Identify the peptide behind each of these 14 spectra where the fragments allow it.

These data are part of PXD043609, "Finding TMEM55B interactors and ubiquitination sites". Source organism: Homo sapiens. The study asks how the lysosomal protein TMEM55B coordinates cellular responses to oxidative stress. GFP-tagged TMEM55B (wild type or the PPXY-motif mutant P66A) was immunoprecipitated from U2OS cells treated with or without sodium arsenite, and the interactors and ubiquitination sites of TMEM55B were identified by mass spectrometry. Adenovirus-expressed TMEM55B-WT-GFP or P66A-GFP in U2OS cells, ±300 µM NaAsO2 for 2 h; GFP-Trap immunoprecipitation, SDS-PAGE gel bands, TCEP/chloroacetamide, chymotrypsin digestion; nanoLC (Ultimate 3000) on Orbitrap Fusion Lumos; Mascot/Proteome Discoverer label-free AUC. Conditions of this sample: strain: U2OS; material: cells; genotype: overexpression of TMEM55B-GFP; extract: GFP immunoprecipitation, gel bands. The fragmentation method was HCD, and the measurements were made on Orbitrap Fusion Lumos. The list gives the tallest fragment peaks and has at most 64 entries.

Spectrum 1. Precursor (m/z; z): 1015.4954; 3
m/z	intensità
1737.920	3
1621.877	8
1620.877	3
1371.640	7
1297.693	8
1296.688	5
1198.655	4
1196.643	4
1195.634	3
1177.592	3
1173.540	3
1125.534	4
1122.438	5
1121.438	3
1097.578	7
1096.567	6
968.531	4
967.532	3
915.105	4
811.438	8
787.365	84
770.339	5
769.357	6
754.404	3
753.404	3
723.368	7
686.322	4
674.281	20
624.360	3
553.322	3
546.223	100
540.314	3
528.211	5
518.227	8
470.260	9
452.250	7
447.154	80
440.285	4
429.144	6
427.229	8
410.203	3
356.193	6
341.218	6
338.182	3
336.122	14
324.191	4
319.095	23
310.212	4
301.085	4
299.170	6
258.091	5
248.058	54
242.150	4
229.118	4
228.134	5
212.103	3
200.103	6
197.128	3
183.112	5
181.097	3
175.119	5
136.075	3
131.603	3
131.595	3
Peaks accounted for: y1 = 175.119; b2-H2O = 183.112; y4 = 553.322; y5 = 624.360; y6 = 753.404; y13-NH3²⁺ = 754.404; y14²⁺ = 811.438; y8 = 967.532; y8 iso1 = 968.531; y9 = 1096.567; y9 iso1 = 1097.578; y20-NH3²⁺ = 1125.534; y21²⁺ = 1177.592; y10 = 1195.634; y10 iso1 = 1196.643; y11 = 1296.688; y11 iso1 = 1297.693; y24²⁺ = 1371.640; y14 = 1621.877
Likeliest peptide: VTTPC(cam)MSSGSLWDPN(deam)ITVETLEAHQLR with an M+1 precursor
Estimated confidence: 0.80
Also possible: VTTPC(cam)MSSGSLWDPNITVETLEAHQLR with an M+2 precursor (0.05)
Protein match: Interleukin-17 receptor A (IL17RA, Q96F46) | Position in protein: 192-218

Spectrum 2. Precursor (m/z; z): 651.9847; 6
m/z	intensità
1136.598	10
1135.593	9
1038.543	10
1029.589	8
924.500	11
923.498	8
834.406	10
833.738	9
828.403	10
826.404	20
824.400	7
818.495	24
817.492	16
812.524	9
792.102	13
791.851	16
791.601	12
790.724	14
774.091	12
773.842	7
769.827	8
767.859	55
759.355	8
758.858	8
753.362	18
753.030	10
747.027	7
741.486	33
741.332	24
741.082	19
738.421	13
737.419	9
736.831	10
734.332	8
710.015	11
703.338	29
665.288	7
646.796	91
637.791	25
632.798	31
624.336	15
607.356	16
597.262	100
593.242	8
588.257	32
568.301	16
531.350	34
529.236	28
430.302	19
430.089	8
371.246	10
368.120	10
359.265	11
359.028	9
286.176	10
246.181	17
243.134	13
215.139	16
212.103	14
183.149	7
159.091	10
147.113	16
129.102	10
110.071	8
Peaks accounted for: imm H = 110.071; y1-H2O = 129.102; y1 = 147.113; internal-LT = 215.139; internal-LE = 243.134; y2 = 246.181; internal-LTA = 286.176; y3 = 359.265; internal-HDD = 368.120; y7²⁺ = 371.246; y4 = 430.302; b4 = 529.236; y5 = 531.350; b10-H2O²⁺ = 588.257; b10²⁺ = 597.262; b11-H2O²⁺ = 637.791; b11²⁺ = 646.796; internal-PTVHDD = 665.288; b12²⁺ = 703.338; y18³⁺ = 710.015; y7 = 741.486; y19³⁺ = 753.030; y19³⁺ iso1 = 753.362; b13-H2O²⁺ = 758.858; b13-H2O²⁺ iso1 = 759.355; b13²⁺ = 767.859; y20³⁺ = 790.724; y8 = 812.524; b14²⁺ = 824.400; b7 = 826.404; y21³⁺ = 833.738
Likeliest peptide: EQRDPTVHDDVLELEMDELNRHEC(cam)MAPLTALVK with an M+3 precursor
Estimated confidence: 0.80
Also possible: EQRDPTVHDDVLELEMDELN(deam)RHEC(cam)MAPLTALVK with an M+2 precursor (0.10)
Protein match: DNA-dependent protein kinase catalytic subunit (PRKDC, P78527) | Position in protein: 2070-2102

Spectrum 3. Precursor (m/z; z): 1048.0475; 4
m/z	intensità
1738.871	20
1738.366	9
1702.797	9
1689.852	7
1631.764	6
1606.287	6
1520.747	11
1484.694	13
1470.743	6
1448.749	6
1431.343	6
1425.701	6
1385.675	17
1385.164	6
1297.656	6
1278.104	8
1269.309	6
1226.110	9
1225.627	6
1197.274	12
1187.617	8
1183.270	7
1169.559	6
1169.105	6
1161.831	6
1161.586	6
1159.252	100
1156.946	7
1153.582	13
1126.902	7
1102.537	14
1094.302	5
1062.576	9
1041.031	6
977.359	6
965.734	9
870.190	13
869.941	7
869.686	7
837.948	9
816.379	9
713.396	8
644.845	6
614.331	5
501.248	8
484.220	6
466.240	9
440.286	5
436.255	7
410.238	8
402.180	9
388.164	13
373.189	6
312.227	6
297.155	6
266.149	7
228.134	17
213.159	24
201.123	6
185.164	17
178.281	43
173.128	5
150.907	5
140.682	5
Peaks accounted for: internal-VT-CO = 173.128; a2 = 185.164; internal-VT = 201.123; b2 = 213.159; internal-VQ = 228.134; internal-PPA = 266.149; b3 = 312.227; internal-VQC(cam) = 388.164; internal-QC(cam)L = 402.180; internal-PPAAV = 436.255; b4 = 440.286; y3 = 466.240; internal-LVQC(cam) = 501.248; b6 = 713.396; y14²⁺ = 816.379; y9 = 1102.537; y31³⁺ = 1126.902; y32³⁺ = 1159.252; y22²⁺ = 1278.104; y24²⁺ = 1385.164; y24²⁺ iso1 = 1385.675; y25-H2O²⁺ = 1425.701; y13 = 1484.694; y27²⁺ = 1520.747; y14 = 1631.764; y31²⁺ = 1689.852; y15 = 1702.797; y32²⁺ = 1738.366; y32²⁺ iso1 = 1738.871
Likeliest peptide: VLVQC(cam)LPPAAVTAVTLHTEWSLVAFGTSHGFGLFDYQR with an M+1 precursor
Estimated confidence: 0.90
Also possible: -
Cleavages seen: 13 of 37 | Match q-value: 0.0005 | Protein match: Lethal(2) giant larvae protein homolog 1 (LLGL1, Q15334) | Position in protein: 591-628

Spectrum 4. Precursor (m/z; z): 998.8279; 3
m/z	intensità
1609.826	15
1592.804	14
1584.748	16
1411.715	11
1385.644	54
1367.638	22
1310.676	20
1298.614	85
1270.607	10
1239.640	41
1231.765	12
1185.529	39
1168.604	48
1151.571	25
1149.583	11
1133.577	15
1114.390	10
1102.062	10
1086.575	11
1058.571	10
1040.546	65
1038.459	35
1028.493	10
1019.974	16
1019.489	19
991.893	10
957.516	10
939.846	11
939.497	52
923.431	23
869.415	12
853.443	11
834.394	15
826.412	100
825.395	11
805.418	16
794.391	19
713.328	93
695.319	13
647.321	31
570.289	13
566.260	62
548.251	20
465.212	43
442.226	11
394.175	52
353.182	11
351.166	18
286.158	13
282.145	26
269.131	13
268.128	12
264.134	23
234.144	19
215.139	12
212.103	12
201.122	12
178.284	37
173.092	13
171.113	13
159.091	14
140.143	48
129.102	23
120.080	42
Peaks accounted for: imm F = 120.080; y1-H2O = 129.102; internal-TA = 173.092; internal-IS = 201.122; internal-TL = 215.139; y2 = 234.144; b2-NH3 = 269.131; b2 = 286.158; y3 = 394.175; y4 = 465.212; b4 = 548.251; y5 = 566.260; internal-PTTAAQ = 570.289; b5 = 647.321; y6-H2O = 695.319; y6 = 713.328; b6 = 794.391; y15²⁺ = 805.418; y7 = 826.412; b14-NH3²⁺ = 834.394; b15-H2O²⁺ = 869.415; b7 = 923.431; y8 = 939.497; b18-H2O²⁺ = 1019.489; b18-NH3²⁺ = 1019.974; b18²⁺ = 1028.493; b8 = 1038.459; y9 = 1040.546; y10-NH3 = 1151.571; y10 = 1168.604; b9 = 1185.529; y11 = 1239.640; b10 = 1298.614; y12 = 1310.676; b11-H2O = 1367.638; b11 = 1385.644; y13 = 1411.715; y15-NH3 = 1592.804; y15 = 1609.826
Likeliest peptide: (+26)-MKFDVFEDFISPTTAAQTLLFTAC(cam)SK
Estimated confidence: 0.55
Also possible: something else (0.45)

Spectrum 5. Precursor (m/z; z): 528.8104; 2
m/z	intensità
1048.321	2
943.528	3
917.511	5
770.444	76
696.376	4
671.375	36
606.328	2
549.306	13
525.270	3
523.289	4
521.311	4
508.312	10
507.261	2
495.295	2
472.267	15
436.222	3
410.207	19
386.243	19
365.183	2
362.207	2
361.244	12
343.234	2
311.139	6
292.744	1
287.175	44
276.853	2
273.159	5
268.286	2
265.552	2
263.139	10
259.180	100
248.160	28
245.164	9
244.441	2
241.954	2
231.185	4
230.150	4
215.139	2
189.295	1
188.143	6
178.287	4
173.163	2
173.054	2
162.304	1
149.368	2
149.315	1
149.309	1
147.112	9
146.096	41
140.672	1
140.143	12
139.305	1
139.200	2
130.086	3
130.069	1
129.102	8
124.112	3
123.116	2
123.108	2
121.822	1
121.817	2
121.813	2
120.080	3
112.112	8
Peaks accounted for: a1 = 112.112; imm F = 120.080; y1-H2O = 129.102; y1-NH3 = 130.086; y1 = 147.112; internal-IT = 215.139; y2-H2O = 230.150; y2 = 248.160; a2 = 259.180; internal-VY = 263.139; b2 = 287.175; internal-YF = 311.139; y3-H2O = 343.234; y3 = 361.244; internal-FIT = 362.207; b3 = 386.243; internal-FVY = 410.207; y4 = 508.312; a4 = 521.311; internal-VYFI = 523.289; internal-YFIT = 525.270; b4 = 549.306; y5 = 671.375; b5 = 696.376; y6 = 770.444; y7 = 917.511
Likeliest peptide: (+26)-IFVYFITK
Estimated confidence: 0.85
Also possible: something else (0.15)
Precursor error: +0.7 ppm | Cleavages seen: 7 of 7 | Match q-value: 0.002 | Protein match: E3 ubiquitin-protein ligase RNF213 (RNF213, Q63HN8) | Position in protein: 3412-3419

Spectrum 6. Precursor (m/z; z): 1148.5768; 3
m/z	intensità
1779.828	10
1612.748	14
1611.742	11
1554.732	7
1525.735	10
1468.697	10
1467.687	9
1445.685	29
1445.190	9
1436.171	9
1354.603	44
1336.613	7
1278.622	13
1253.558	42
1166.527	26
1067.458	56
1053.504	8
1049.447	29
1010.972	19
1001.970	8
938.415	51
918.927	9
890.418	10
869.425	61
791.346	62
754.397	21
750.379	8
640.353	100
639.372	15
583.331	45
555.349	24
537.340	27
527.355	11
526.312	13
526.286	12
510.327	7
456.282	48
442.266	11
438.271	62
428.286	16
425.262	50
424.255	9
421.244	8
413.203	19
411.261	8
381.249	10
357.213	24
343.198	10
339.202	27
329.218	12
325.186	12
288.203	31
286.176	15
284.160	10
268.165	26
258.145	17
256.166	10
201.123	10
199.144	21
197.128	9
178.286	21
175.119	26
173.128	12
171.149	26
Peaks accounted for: a2 = 171.149; internal-SI-CO = 173.128; y1 = 175.119; internal-VP = 197.128; b2 = 199.144; internal-SI = 201.123; internal-SIG = 258.145; b3-H2O = 268.165; internal-PVS = 284.160; b3 = 286.176; y2 = 288.203; internal-VSIG = 357.213; b4-H2O = 381.249; internal-PVSE = 413.203; y3 = 425.262; a5 = 428.286; b5-H2O = 438.271; b5 = 456.282; internal-PVSEL = 526.286; y4 = 526.312; a6 = 527.355; b6-H2O = 537.340; b6 = 555.349; y5 = 583.331; internal-PVSELL = 639.372; y6 = 640.353; y7 = 791.346; y17²⁺ = 890.418; y18²⁺ = 918.927; y8 = 938.415; y20-H2O²⁺ = 1001.970; y20²⁺ = 1010.972; y9-H2O = 1049.447; y9 = 1067.458; y10 = 1166.527; y11 = 1253.558; y12 = 1354.603; y28-H2O²⁺ = 1436.171; y28²⁺ = 1445.190; y28²⁺ iso1 = 1445.685; y13 = 1467.687; y13 iso1 = 1468.697; y14 = 1554.732; y15 = 1611.742; y15 iso1 = 1612.748; y17 = 1779.828
Likeliest peptide: VVSIGVPVSELLDDPSGPAGSLTSVEFC(triox)GGTHLR
Estimated confidence: 0.90
Also possible: -
Precursor error: +4.6 ppm | Cleavages seen: 22 of 33 | Protein match: Alanine--tRNA ligase, cytoplasmic (AARS1, P49588) | Position in protein: 696-729

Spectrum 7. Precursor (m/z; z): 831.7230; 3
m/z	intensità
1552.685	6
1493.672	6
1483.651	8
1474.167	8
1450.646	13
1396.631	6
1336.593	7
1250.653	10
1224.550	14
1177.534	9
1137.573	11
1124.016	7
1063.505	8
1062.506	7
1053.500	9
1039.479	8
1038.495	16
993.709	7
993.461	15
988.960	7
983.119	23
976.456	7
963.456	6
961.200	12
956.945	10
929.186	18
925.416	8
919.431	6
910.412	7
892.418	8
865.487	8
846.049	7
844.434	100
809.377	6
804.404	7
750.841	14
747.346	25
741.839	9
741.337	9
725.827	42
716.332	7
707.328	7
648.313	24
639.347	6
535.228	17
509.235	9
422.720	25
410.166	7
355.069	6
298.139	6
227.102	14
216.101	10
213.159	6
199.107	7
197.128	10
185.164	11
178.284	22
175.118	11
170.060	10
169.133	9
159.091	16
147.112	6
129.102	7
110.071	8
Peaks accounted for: imm H = 110.071; y1 = 175.118; y7²⁺ = 422.720; y4 = 535.228; b6-H2O = 639.347; y5 = 648.313; y7 = 844.434; b9-H2O = 1038.495; b9-NH3 = 1039.479; y9 = 1062.506; y9 iso1 = 1063.505; y10 = 1177.534
Likeliest peptide: QTQSVLFHDTSADSMPVLAC(cam)ER with an M+1 precursor
Estimated confidence: 0.90
Also possible: -
Cleavages seen: 6 of 21 | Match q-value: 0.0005 | Protein match: Very large A-kinase anchor protein (CRYBG3, Q68DQ2) | Position in protein: 2020-2041

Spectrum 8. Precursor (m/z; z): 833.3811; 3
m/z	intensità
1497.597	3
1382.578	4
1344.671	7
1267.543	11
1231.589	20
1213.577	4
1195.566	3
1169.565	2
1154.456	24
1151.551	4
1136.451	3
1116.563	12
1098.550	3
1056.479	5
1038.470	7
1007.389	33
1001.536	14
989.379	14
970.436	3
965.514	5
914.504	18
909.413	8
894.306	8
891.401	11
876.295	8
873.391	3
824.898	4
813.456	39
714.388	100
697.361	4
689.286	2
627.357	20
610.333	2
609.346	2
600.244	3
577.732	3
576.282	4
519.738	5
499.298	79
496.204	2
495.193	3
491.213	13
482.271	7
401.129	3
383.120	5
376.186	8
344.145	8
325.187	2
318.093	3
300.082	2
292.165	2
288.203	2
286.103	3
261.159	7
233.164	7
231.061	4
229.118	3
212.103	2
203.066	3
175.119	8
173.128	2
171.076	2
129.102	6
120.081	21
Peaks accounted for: imm F = 120.081; y1 = 175.119; internal-DS = 203.066; internal-PN = 212.103; internal-LD = 229.118; internal-DD = 231.061; internal-IF-CO = 233.164; internal-IF = 261.159; y2 = 288.203; b2 = 292.165; internal-DDS-H2O = 300.082; internal-DDS = 318.093; internal-PNL = 325.187; internal-LDD = 344.145; internal-FLD = 376.186; y4-NH3 = 482.271; internal-FLDD = 491.213; b8-H2O²⁺ = 495.193; y4 = 499.298; b9²⁺ = 577.732; y5-NH3 = 610.333; y5 = 627.357; y6-NH3 = 697.361; y6 = 714.388; y7 = 813.456; b7-H2O = 876.295; b7 = 894.306; b8-H3PO4 = 909.413; y8 = 914.504; b8-H2O = 989.379; y9 = 1001.536; b8 = 1007.389; b9-H3PO4 = 1056.479; y10-H2O = 1098.550; y10 = 1116.563; b9-H2O = 1136.451; b9 = 1154.456; b10-H3PO4 = 1169.565; y11-H2O = 1213.577; y11 = 1231.589; b10 = 1267.543; y12 = 1344.671; b11 = 1382.578; b12 = 1497.597
Likeliest peptide: KYS(ph)SC(cam)STIFLDDSTVSQPNLR
Estimated confidence: 0.45
Also possible: KYSS(ph)C(cam)STIFLDDSTVSQPNLR (0.40); KYSSC(cam)S(ph)TIFLDDSTVSQPNLR (0.10)
Protein match: Cyclin-Y-like protein 1 (CCNYL1, Q8N7R7) | Position in protein: 119-139

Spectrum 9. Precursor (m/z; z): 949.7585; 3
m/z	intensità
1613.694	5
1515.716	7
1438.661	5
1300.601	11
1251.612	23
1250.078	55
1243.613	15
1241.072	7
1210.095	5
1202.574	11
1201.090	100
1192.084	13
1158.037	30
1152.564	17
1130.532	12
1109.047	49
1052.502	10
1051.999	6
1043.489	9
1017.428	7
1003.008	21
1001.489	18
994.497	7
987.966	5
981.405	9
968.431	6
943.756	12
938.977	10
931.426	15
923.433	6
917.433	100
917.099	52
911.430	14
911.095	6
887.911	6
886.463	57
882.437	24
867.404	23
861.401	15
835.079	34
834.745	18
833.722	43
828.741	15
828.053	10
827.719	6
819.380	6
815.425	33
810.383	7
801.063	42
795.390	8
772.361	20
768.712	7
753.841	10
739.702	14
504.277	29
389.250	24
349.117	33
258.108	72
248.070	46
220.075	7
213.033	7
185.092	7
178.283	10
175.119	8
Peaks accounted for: y1 = 175.119; internal-PS = 185.092; a2 = 220.075; b2 = 248.070; b3 = 349.117; y3 = 389.250; y4 = 504.277; b14-H3PO4²⁺ = 753.841; b15-H3PO4²⁺ = 810.383; y7 = 815.425; y14²⁺ = 819.380; y22³⁺ = 833.722; y23³⁺ = 867.404; y16-H3PO4²⁺ = 882.437; y8 = 886.463; y15²⁺ = 887.911; parent-H3PO4³⁺ = 917.099; parent-H3PO4³⁺ iso1 = 917.433; y16²⁺ = 931.426; y17-H3PO4²⁺ = 938.977; parent-H2O³⁺ = 943.756; b17²⁺ = 981.405; y17²⁺ = 987.966; y9 = 1001.489; y18-H3PO4²⁺ = 1003.008; y18-NH3²⁺ = 1043.489; y18²⁺ = 1051.999; y18²⁺ iso1 = 1052.502; y20-H3PO4²⁺ = 1109.047; y10 = 1130.532; y21-H3PO4²⁺ = 1152.564; y20²⁺ = 1158.037; y22-H3PO4²⁺ = 1201.090; y22-H2O²⁺ = 1241.072; y11 = 1243.613; y22²⁺ = 1250.078; y23-H3PO4²⁺ = 1251.612; y23²⁺ = 1300.601
Likeliest peptide: SC(cam)TPSPDQISHRAS(ph)LEDAPVDDLTR
Estimated confidence: 0.95
Also possible: -
Precursor error: -0.2 ppm | Cleavages seen: 16 of 24 | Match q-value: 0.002 | Protein match: Zinc finger CCCH-type antiviral protein 1 (ZC3HAV1, Q7Z2W4) | Position in protein: 271-295

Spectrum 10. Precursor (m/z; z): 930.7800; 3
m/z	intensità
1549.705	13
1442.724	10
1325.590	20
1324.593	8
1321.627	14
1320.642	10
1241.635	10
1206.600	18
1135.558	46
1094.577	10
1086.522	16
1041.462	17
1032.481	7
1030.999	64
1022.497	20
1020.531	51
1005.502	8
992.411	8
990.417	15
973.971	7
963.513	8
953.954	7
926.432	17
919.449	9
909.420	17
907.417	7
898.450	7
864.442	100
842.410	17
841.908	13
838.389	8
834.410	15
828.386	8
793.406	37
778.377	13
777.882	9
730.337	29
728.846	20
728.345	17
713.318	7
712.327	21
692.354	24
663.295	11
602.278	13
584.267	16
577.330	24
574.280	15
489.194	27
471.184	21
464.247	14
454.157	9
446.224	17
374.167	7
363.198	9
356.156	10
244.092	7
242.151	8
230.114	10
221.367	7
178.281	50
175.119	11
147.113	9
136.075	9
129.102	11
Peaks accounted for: y1 = 175.119; internal-TQ = 230.114; internal-IQ = 242.151; internal-QD = 244.092; b4-H2O = 356.156; y3 = 363.198; b4 = 374.167; y4 = 464.247; b5-H2O = 471.184; b5 = 489.194; a6 = 574.280; y5 = 577.330; b6-H2O = 584.267; b6 = 602.278; y6 = 692.354; b7-H2O = 712.327; b7 = 730.337; y7 = 793.406; y8 = 864.442; y18²⁺ = 953.954; y9 = 963.513; y10 = 1020.531; y20²⁺ = 1030.999; y21-NH3²⁺ = 1086.522; y11 = 1135.558; y12 = 1206.600; y13 = 1320.642; y15 = 1549.705
Likeliest peptide: SGTQDIQPGPLFN(deam)NNADGVATDITSTR
Estimated confidence: 0.35
Also possible: SGTQDIQPGPLFNN(deam)NADGVATDITSTR (0.35); SGTQDIQPGPLFNNN(deam)ADGVATDITSTR (0.30)
Protein match: Zinc finger CCCH-type antiviral protein 1 (ZC3HAV1, Q7Z2W4) | Position in protein: 417-443

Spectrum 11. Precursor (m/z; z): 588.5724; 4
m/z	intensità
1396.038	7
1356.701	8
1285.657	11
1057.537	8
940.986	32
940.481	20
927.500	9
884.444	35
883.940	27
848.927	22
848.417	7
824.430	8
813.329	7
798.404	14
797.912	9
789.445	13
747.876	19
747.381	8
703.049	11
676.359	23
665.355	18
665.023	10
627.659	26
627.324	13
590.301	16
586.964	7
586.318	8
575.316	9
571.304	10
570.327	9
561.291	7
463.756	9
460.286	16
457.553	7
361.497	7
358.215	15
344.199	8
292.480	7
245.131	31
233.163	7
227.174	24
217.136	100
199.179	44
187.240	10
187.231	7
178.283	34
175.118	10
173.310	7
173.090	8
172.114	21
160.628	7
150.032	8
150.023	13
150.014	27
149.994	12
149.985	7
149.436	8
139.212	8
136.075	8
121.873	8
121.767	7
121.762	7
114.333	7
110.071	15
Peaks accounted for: imm H = 110.071; y1 = 175.118; a2 = 217.136; b2 = 245.131; b3 = 358.215; y4 = 460.286; y8²⁺ = 463.756; y5 = 575.316; y17³⁺ = 627.324; y17³⁺ iso1 = 627.659; y18³⁺ = 665.023; y18³⁺ iso1 = 665.355; y6 = 676.359; y13²⁺ = 747.381; y13²⁺ iso1 = 747.876; y7 = 789.445; y14²⁺ = 797.912; y15²⁺ = 848.417; y16²⁺ = 883.940; y16²⁺ iso1 = 884.444; y17²⁺ = 940.481; y17²⁺ iso1 = 940.986; y9 = 1057.537; y11 = 1285.657; y12 = 1356.701
Likeliest peptide: MLLIIATTHADIMHLTDSVVR with an M+1 precursor
Estimated confidence: 0.99
Also possible: -
Cleavages seen: 16 of 20 | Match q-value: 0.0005 | Protein match: Nucleoporin NUP188 (NUP188, Q5SRE5) | Position in protein: 1109-1129

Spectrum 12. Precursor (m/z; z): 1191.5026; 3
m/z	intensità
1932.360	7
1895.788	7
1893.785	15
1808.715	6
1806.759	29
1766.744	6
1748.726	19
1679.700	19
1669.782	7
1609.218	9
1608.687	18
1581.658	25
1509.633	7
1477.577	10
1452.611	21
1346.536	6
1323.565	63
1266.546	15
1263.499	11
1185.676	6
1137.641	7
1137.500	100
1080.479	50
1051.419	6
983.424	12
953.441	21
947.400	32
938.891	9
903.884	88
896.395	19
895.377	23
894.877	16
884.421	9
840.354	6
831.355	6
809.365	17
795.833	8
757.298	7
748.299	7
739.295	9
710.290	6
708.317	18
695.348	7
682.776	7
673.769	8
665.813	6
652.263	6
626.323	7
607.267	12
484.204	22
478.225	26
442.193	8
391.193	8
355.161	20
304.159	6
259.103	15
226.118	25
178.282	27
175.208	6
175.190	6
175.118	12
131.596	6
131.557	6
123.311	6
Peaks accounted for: y1 = 175.118; internal-PQ = 226.118; b3 = 259.103; y2 = 304.159; internal-PQE = 355.161; y3 = 391.193; internal-SPQE = 442.193; y4 = 478.225; internal-PQEE = 484.204; y5 = 607.267; internal-PSLGRD = 626.323; b13-H2O²⁺ = 673.769; b13²⁺ = 682.776; y6 = 708.317; b14-H2O²⁺ = 739.295; b14²⁺ = 748.299; b15-H2O²⁺ = 795.833; y7 = 809.365; b16-H2O²⁺ = 831.355; b16²⁺ = 840.354; b9 = 884.421; y17-H2O²⁺ = 894.877; y17-NH3²⁺ = 895.377; y8 = 896.395; y17²⁺ = 903.884; y18-NH3²⁺ = 938.891; y18²⁺ = 947.400; b10-H3PO4 = 953.441; y9 = 983.424; b10 = 1051.419; y10 = 1080.479; y11 = 1137.500; b12 = 1263.499; y12 = 1266.546; y13 = 1323.565; b13-H2O = 1346.536; y14 = 1452.611; b14-H2O = 1477.577; y15 = 1581.658; b16 = 1679.700; b17-H2O = 1748.726; b17 = 1766.744; y17 = 1806.759; y18 = 1893.785
Likeliest peptide: NGSPSLGRDS(ph)PDTMLASPQEEGEGPSSTTESSER
Estimated confidence: 0.90
Also possible: -
Precursor error: -1.0 ppm | Cleavages seen: 23 of 33 | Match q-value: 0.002 | Protein match: Pleckstrin homology domain-containing family M member 2 (PLEKHM2, Q8IWE5) | Position in protein: 355-388

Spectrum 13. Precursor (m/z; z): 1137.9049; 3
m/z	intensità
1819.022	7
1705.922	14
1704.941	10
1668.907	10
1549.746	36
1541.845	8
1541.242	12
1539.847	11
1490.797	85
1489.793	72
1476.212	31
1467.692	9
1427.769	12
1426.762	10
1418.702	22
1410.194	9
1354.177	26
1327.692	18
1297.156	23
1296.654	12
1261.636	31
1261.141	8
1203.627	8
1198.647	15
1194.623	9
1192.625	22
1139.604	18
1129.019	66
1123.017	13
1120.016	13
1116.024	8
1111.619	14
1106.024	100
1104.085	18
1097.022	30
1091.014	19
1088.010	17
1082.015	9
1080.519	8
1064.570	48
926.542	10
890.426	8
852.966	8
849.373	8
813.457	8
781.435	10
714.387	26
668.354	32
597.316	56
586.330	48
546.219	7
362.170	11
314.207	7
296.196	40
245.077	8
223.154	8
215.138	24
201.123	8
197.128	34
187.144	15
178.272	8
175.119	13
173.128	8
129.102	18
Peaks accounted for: none made
Likeliest peptide: not identified

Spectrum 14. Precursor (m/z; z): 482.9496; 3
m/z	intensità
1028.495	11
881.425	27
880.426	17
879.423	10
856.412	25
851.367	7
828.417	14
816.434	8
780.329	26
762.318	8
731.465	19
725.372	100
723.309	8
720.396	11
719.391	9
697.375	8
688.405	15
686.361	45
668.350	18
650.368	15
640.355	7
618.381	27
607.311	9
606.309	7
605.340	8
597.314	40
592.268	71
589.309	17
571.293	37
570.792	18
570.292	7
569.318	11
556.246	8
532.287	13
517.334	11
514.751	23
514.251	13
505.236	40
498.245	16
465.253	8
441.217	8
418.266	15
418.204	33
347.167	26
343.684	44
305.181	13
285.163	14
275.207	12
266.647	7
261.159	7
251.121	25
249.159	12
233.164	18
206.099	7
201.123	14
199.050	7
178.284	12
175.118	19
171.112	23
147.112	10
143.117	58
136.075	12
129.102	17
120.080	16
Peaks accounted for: y1-H2O = 129.102; y1 = 147.112; y2-NH3 = 201.123; y3 = 305.181; y4 = 418.266; y5 = 517.334; b5-NH3 = 571.293; y6 = 618.381; y7 = 731.465
Likeliest peptide: MKSQLQITVISAK
Estimated confidence: 0.90
Also possible: -
Precursor error: -0.4 ppm | Cleavages seen: 6 of 12 | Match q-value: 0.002 | Protein match: E3 ubiquitin-protein ligase Itchy homolog (ITCH, Q96J02) | Position in protein: 16-28